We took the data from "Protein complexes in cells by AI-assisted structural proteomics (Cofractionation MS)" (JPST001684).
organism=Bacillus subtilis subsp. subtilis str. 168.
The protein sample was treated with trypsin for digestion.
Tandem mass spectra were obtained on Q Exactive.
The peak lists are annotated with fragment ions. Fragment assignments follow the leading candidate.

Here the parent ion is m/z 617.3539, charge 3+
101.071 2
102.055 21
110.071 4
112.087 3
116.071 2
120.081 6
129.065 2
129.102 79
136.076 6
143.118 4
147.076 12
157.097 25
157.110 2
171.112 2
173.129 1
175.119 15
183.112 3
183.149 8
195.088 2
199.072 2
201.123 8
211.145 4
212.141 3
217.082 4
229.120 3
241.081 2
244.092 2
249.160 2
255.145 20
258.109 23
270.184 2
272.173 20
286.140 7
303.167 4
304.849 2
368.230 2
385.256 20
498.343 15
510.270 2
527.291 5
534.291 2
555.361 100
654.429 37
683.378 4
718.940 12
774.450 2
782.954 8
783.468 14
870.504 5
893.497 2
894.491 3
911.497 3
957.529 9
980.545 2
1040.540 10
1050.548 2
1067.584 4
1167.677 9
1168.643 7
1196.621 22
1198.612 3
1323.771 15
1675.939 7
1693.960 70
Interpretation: unknown